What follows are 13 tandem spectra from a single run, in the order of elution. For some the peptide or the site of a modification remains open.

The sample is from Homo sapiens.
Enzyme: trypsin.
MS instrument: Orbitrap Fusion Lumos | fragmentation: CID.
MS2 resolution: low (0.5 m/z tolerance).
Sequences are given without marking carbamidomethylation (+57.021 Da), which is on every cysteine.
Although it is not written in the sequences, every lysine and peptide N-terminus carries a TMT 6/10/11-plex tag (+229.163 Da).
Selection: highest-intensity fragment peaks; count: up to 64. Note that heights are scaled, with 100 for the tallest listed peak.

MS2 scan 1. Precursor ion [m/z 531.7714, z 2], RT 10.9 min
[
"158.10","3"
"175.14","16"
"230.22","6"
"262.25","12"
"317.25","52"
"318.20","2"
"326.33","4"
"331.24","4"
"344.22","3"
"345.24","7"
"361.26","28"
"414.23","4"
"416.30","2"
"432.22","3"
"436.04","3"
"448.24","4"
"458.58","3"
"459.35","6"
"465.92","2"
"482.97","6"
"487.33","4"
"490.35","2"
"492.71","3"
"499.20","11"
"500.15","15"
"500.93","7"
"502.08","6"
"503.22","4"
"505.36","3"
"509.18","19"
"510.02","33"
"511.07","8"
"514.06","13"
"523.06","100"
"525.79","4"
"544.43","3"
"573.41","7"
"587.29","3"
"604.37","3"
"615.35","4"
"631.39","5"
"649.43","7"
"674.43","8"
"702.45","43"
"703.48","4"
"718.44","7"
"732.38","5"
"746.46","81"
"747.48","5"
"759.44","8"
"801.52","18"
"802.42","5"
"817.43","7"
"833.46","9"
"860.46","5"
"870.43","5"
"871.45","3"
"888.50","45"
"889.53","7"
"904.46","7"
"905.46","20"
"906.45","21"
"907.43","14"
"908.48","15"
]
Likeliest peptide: TQNEGER
ID confidence: confident
Competing matches: n/a
Calculated monoisotopic mass: 1061.5304 Da | Precursor mass error: -2.1 ppm | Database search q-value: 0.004 | From protein: Kinesin-like protein KIF20B (KIF20B, Q96Q89) | Protein's organism: Homo sapiens
Peak annotations: 175.14 y1 | 361.26 y3 | 490.35 y4 | 604.37 y5 | 732.38 y6 | 331.24 b1 | 459.35 b2 | 573.41 b3 | 702.45 b4 | 759.44 b5 | 888.50 b6 | 344.22 y3-17 | 587.29 y5-17 | 870.43 b6-18 | 674.43 a4 | 860.46 a6 | 523.06 prec-18^2 | 703.48 b4 M+1 | 889.53 b6 M+1

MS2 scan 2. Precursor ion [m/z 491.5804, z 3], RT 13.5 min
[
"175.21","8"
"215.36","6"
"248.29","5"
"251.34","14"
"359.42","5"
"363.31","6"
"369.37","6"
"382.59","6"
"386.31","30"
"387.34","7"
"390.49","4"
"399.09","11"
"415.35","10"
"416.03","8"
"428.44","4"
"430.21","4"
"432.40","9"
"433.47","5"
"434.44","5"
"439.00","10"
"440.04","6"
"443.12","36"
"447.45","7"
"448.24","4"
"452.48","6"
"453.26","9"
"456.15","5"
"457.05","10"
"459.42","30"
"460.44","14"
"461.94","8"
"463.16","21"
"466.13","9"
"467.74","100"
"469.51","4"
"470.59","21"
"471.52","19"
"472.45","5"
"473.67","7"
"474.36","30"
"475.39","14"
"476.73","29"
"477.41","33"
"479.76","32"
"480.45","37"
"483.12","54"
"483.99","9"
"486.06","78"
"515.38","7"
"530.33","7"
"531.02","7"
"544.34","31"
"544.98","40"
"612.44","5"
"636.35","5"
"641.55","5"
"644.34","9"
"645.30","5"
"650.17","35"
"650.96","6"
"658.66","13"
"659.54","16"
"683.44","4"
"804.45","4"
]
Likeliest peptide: RDQAEEEPNR
ID confidence: confident
Competing matches: n/a
Calculated monoisotopic mass: 1471.7218 Da | Precursor mass error: -1.7 ppm | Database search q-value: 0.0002 | From protein: Mediator of DNA damage checkpoint protein 1 (MDC1, Q14676) | Protein's organism: Homo sapiens
Peak annotations: 175.21 y1 | 515.38 y4 | 644.34 y5 | 251.34 b2^2 | 415.35 b5^2 | 479.76 b6^2 | 650.17 b9^2 | 683.44 b4-17 | 386.31 y3 or b1 | 544.34 y9^2 or b7^2 | 645.30 y5 M+1

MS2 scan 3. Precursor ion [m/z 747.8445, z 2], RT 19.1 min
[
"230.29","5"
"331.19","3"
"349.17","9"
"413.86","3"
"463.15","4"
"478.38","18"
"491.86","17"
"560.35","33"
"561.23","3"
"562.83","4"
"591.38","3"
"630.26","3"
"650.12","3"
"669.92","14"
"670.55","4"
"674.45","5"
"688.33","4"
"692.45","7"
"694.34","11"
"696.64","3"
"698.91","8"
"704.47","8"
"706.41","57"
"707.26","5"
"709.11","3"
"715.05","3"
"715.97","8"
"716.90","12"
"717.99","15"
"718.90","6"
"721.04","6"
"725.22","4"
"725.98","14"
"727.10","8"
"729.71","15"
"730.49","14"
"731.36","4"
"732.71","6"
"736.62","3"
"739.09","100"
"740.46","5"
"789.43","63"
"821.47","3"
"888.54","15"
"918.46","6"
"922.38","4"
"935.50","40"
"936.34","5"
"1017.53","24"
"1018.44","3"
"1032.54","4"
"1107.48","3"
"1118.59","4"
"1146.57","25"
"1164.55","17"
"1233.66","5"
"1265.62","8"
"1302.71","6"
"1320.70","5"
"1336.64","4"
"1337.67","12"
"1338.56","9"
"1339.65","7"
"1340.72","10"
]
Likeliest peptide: TGGDNDVEESSR
ID confidence: confident
Competing matches: n/a
Calculated monoisotopic mass: 1493.6797 Da | Precursor mass error: -3.5 ppm | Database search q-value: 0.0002 | From protein: Transcription factor TFIIIB component B'' homolog (BDP1, A6H8Y1) | Protein's organism: Homo sapiens
Peak annotations: 349.17 y3 | 478.38 y4 | 706.41 y6 | 821.47 y7 | 935.50 y8 | 1107.48 y10 | 1164.55 y11 | 560.35 b4 | 674.45 b5 | 789.43 b6 | 888.54 b7 | 1017.53 b8 | 1146.57 b9 | 1233.66 b10 | 1320.70 b11 | 688.33 y6-18 | 918.46 y8-17 | 1032.54 y9-18 | 1302.71 b11-18 | 1118.59 a9 | 739.09 prec-18^2 | 561.23 b4 M+1 | 707.26 y6 M+1 | 936.34 y8 M+1 | 1018.44 b8 M+1

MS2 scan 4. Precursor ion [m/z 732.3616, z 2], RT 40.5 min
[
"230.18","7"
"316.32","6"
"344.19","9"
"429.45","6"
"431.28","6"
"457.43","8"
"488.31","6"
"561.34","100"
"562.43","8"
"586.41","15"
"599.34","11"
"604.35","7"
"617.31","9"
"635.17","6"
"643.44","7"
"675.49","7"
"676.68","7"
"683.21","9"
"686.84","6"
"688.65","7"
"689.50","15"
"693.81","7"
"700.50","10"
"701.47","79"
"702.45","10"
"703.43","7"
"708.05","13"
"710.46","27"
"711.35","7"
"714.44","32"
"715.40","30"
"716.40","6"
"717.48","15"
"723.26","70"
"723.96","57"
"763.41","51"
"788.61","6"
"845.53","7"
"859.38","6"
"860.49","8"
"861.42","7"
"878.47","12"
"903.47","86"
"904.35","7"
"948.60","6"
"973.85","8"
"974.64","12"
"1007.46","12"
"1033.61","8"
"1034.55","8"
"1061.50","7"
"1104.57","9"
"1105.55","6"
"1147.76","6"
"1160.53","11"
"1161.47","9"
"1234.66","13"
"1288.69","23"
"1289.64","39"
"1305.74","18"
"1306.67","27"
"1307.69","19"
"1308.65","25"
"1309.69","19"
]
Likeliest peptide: NLEDSDASVER
ID confidence: confident
Competing matches: n/a
Calculated monoisotopic mass: 1462.7103 Da | Precursor mass error: -1.1 ppm | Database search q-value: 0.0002 | From protein: Arf-GAP with Rho-GAP domain, ANK repeat and PH domain-containing protein 2 (ARAP2, Q8WZ64) | Protein's organism: Homo sapiens
Peak annotations: 561.34 y5 | 763.41 y7 | 878.47 y8 | 1007.46 y9 | 344.19 b1 | 457.43 b2 | 586.41 b3 | 701.47 b4 | 788.61 b5 | 903.47 b6 | 974.64 b7 | 1061.50 b8 | 1160.53 b9 | 1289.64 b10 | 860.49 y8-18 | 316.32 a1 | 429.45 a2 | 1033.61 a8 | 723.26 prec-18^2 | 562.43 y5 M+1 | 702.45 b4 M+1 | 904.35 b6 M+1 | 1161.47 b9 M+1

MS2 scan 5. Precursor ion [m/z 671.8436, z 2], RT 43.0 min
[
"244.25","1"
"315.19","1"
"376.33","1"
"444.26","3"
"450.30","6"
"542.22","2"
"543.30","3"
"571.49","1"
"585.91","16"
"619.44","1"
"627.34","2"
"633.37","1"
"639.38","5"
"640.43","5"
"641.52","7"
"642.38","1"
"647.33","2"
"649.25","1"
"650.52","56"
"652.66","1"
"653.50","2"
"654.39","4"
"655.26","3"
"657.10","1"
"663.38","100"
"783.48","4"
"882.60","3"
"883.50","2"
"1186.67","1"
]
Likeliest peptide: EEAPQSEAPR
ID confidence: tentative
Competing matches: n/a
Peak annotations: 639.38 b4-17

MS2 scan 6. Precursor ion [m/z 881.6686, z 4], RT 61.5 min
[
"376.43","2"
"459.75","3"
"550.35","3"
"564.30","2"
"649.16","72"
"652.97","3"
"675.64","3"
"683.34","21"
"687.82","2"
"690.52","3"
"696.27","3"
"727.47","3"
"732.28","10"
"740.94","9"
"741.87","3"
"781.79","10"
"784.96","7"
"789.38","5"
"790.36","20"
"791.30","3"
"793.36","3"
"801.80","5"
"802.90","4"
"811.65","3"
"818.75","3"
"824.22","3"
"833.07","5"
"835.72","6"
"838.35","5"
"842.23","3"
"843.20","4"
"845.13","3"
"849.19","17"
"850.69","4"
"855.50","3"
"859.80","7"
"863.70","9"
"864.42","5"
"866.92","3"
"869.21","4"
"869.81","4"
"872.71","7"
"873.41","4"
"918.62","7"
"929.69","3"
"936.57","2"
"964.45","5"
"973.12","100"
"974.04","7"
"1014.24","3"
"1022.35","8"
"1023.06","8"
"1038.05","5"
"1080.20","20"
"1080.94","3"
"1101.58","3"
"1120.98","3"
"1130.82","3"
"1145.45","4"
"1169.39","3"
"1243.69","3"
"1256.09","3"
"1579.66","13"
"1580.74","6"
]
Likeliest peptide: GSSEQAESDNMDVPPEDDSKEGAGEQK
ID confidence: confident
Competing matches: n/a
Calculated monoisotopic mass: 3522.6513 Da | Precursor mass error: -1.7 ppm | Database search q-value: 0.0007 | From protein: Interleukin enhancer-binding factor 3 (ILF3, Q12906) | Protein's organism: Homo sapiens
Peak annotations: 376.43 y1 | 690.52 y4 | 973.12 y14^2 | 649.16 y14^3 | 1080.20 y16^2 | 789.38 b6 | 918.62 b7 | 683.34 b11^2 | 740.94 b12^2 | 1579.66 b13 | 790.36 b13^2 | 863.70 y20-18^3 | 781.79 b13-18^2 or b13-17^2 | 1580.74 b13 M+1

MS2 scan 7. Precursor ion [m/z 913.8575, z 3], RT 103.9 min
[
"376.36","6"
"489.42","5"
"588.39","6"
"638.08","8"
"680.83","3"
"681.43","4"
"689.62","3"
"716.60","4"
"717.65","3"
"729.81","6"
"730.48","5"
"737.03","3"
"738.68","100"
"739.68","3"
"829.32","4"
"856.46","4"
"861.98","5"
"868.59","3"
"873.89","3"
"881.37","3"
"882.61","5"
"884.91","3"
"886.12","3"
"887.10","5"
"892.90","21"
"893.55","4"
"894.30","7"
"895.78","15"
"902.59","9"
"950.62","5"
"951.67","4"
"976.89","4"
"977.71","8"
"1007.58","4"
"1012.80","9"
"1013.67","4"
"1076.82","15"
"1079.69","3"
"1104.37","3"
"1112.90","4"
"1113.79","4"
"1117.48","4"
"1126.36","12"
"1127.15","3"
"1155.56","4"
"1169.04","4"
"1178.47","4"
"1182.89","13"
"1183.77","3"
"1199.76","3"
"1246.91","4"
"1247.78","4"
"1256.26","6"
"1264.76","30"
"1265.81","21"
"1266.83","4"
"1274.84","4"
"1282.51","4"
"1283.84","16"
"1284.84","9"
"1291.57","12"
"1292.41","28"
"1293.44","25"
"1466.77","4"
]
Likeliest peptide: RELVFKEDGQEYAQVIK
ID confidence: confident
Competing matches: n/a
Calculated monoisotopic mass: 2738.5576 Da | Precursor mass error: -2.5 ppm | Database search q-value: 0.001
Peak annotations: 376.36 y1 | 489.42 y2 | 588.39 y3 | 716.60 y4 | 950.62 y6 | 1079.69 y7 | 1264.76 y9 | 738.68 b8^2 | 895.78 b11^2 | 1012.80 b13^2 | 1076.82 b14^2 | 1126.36 b15^2 | 1182.89 b16^2 | 856.46 b5-18 | 1265.81 y9 M+1

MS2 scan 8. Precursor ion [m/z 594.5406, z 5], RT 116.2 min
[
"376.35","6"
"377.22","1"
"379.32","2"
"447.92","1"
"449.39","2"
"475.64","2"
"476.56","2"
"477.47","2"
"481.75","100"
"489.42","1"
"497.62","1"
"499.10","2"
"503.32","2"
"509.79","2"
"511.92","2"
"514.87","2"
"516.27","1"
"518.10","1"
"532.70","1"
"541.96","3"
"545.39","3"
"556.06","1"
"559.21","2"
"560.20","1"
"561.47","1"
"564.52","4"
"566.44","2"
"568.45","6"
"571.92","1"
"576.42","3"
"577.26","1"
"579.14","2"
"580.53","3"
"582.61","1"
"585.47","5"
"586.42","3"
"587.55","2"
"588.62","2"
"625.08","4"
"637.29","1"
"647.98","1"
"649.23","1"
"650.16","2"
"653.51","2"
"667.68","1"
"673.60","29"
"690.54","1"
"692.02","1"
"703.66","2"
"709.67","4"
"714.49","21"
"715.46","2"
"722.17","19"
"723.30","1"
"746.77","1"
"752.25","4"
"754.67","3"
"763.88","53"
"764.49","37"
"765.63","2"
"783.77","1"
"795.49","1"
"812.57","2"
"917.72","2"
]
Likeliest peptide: GVISEQGLREEVPPILQHHMLK
ID confidence: confident
Competing matches: n/a
Calculated monoisotopic mass: 2967.6734 Da | Precursor mass error: -2.3 ppm | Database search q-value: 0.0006 | From protein: Nucleolar pre-ribosomal-associated protein 1 (URB1, O60287) | Protein's organism: Homo sapiens
Peak annotations: 376.35 y1 | 625.08 y8^2 | 673.60 y9^2 | 722.17 y10^2 | 585.47 b9^2 | 714.49 b11^2 | 763.88 b12^2 | 377.22 y1 M+1

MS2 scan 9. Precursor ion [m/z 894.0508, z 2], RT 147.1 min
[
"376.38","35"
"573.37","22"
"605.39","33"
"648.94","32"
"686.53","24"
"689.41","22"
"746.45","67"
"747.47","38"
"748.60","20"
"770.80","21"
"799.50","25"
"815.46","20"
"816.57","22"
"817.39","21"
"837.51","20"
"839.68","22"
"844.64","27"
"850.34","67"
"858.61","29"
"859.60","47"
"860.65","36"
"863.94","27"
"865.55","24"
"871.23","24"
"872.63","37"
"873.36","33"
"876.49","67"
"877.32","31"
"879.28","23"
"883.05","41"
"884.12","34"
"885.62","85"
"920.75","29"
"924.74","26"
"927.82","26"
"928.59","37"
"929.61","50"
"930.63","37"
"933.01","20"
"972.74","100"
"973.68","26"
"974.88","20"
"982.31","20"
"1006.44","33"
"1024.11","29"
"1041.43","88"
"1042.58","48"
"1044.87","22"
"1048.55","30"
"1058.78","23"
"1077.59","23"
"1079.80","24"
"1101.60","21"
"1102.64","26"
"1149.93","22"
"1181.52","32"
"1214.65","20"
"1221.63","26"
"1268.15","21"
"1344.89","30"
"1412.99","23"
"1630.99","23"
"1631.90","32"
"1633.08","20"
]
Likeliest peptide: TLEIEILGALEK
ID confidence: confident
Competing matches: n/a
Calculated monoisotopic mass: 1786.0857 Da | Precursor mass error: +0.7 ppm | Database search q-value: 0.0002 | From protein: EH domain-binding protein 1-like protein 1 (EHBP1L1, Q8N3D4) | Protein's organism: Homo sapiens
Peak annotations: 376.38 y1 | 689.41 y4 | 746.45 y5 | 859.60 y6 | 972.74 y7 | 1101.60 y8 | 1214.65 y9 | 573.37 b3 | 686.53 b4 | 815.46 b5 | 928.59 b6 | 1041.43 b7 | 747.47 y5 M+1 | 973.68 y7 M+1 | 1042.58 b7 M+1

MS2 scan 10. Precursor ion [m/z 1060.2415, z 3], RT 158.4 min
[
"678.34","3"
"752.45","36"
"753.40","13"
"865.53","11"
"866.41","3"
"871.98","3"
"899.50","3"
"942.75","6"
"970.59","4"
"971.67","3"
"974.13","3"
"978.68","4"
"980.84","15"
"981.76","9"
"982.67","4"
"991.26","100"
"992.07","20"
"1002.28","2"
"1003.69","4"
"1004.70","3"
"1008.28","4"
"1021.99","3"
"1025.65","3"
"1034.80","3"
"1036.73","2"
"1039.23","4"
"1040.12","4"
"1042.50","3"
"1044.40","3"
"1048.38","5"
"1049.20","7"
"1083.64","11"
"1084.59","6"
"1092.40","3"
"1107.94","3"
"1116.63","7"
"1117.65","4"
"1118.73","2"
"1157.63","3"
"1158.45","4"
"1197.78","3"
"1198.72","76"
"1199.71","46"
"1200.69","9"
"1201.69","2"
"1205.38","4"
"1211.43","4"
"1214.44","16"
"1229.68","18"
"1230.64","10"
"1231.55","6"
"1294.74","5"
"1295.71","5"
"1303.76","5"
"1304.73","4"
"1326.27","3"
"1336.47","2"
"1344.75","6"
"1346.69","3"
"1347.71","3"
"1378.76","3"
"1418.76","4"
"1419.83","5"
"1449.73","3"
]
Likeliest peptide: LAASVLDALDPPGPTLDPLDLLPYSETR
ID confidence: fairly confident
Competing matches: n/a
Calculated monoisotopic mass: 3177.7012 Da | Precursor mass error: +0.5 ppm | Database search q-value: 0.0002 | From protein: Zinc finger CCCH domain-containing protein 7B (ZC3H7B, Q9UGR2) | Protein's organism: Homo sapiens
Peak annotations: 752.45 y6 | 865.53 y7 | 1303.76 y11 | 991.26 y18^2 | 899.50 b7 | 970.59 b8 | 1083.64 b9 | 1198.72 b10 | 1214.44 b22^2 | 753.40 y6 M+1 | 866.41 y7 M+1 | 1084.59 b9 M+1 | 1199.71 b10 M+1 | 1304.73 y11 M+1

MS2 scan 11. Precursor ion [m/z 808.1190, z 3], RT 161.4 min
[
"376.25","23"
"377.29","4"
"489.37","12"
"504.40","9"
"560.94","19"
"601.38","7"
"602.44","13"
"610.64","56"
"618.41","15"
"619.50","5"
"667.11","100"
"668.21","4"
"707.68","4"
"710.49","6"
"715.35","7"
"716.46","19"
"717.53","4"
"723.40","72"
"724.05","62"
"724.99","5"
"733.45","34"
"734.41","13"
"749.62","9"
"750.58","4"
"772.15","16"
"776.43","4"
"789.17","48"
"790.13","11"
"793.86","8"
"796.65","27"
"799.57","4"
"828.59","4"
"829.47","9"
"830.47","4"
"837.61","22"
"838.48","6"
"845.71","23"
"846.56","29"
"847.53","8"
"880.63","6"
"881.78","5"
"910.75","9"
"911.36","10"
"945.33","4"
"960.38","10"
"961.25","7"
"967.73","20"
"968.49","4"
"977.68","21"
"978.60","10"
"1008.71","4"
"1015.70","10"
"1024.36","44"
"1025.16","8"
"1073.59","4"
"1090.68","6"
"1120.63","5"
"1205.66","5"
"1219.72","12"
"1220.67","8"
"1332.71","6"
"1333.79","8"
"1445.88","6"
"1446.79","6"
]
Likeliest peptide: IAEFFPDAVLIMLDNQK
ID confidence: confident
Competing matches: n/a
Calculated monoisotopic mass: 2421.3383 Da | Precursor mass error: -1.3 ppm | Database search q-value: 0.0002 | From protein: ER membrane protein complex subunit 9 (EMC9, Q9Y3B6) | Protein's organism: Homo sapiens
Peak annotations: 376.25 y1 | 504.40 y2 | 618.41 y3 | 733.45 y4 | 846.56 y5 | 977.68 y6 | 489.37 y6^2 | 1090.68 y7 | 602.44 y8^2 | 793.86 y12^2 | 837.61 b5 | 1120.63 b8 | 560.94 b8^2 | 1219.72 b9 | 610.64 b9^2 | 1332.71 b10 | 667.11 b10^2 | 1445.88 b11 | 723.40 b11^2 | 789.17 b12^2 | 845.71 b13^2 | 960.38 b15^2 | 1024.36 b16^2 | 715.35 y4-18 | 716.46 y4-17 | 828.59 y5-18 | 829.47 y5-17 | 1073.59 y7-17 | 377.29 y1 M+1 | 619.50 y3 M+1 | 717.53 y4-17 M+1 | 734.41 y4 M+1 | 830.47 y5-17 M+1 | 838.48 b5 M+1 | 847.53 y5 M+1 | 978.60 y6 M+1 | 1220.67 b9 M+1 | 1446.79 b11 M+1

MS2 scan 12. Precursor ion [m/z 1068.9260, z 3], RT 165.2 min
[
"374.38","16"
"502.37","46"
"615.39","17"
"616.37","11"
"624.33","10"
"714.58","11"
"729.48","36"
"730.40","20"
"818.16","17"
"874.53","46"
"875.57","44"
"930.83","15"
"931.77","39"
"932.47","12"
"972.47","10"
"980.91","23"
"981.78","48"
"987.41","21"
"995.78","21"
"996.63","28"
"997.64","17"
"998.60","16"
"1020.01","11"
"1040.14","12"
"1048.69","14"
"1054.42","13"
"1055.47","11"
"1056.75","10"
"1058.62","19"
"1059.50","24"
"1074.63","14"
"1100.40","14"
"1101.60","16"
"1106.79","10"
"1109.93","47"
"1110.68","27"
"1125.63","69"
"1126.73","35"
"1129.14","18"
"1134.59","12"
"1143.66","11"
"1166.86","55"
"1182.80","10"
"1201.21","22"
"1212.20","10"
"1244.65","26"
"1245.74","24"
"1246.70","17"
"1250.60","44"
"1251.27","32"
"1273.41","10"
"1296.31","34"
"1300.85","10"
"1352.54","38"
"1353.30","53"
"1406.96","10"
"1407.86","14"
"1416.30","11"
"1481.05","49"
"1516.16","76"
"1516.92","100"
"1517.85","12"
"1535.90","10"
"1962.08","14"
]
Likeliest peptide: LGSELPGLEPALQVDLVWALCVLQQAR
ID confidence: confident
Competing matches: n/a
Calculated monoisotopic mass: 3203.7579 Da | Precursor mass error: -0.6 ppm | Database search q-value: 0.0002 | From protein: FAST kinase domain-containing protein 4 (TBRG4, Q969Z0) | Protein's organism: Homo sapiens
Peak annotations: 374.38 y3 | 502.37 y4 | 615.39 y5 | 714.58 y6 | 874.53 y7 | 1058.62 y9 | 1244.65 y10 | 729.48 b5 | 996.63 b8 | 1125.63 b9 | 1406.96 b12 | 931.77 b16^2 | 980.91 b17^2 | 1109.93 b19^2 | 1352.54 b23^2 | 1416.30 b24^2 | 1516.16 b26^2 | 1516.92 b13-18 | 730.40 b5 M+1 | 997.64 b8 M+1 | 1126.73 b9 M+1 | 1245.74 y10 M+1 | 1517.85 b13-18 M+1

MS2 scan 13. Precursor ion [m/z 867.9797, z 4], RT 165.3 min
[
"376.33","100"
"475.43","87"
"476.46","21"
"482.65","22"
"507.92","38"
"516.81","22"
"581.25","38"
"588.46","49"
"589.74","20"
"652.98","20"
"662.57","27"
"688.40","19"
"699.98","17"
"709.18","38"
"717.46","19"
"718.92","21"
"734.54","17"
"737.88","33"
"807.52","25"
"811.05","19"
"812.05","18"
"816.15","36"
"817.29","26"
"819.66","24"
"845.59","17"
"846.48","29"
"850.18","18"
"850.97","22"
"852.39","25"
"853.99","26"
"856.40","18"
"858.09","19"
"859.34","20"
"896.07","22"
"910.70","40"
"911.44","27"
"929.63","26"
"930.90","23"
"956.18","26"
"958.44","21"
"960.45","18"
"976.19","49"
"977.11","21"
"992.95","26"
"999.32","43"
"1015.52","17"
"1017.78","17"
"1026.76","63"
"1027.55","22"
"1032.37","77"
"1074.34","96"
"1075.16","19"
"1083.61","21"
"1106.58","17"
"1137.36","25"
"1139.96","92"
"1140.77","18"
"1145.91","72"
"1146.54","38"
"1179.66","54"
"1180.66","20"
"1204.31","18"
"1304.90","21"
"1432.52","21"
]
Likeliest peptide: ALTFAETSEPVVYSLITLLEEESEIVK
ID confidence: fairly confident
Competing matches: n/a
Calculated monoisotopic mass: 3467.8944 Da | Precursor mass error: -1.4 ppm | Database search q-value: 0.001 | From protein: Putative ATP-dependent RNA helicase DHX57 (DHX57, Q6P158) | Protein's organism: Homo sapiens
Peak annotations: 376.33 y1 | 475.43 y2 | 588.46 y3 | 717.46 y4 | 652.98 y9^2 | 1145.91 y18^2 | 662.57 b4 | 1179.66 b9 | 819.66 b13^2 | 976.19 b16^2 | 1026.76 b17^2 | 1139.96 b19^2 | 1204.31 b20^2 | 853.99 b14-18^2 | 910.70 b15-18^2 | 1017.78 b17-18^2 | 1074.34 b18-18^2 | 1432.52 b24-18^2 | 476.46 y2 M+1 | 1180.66 b9 M+1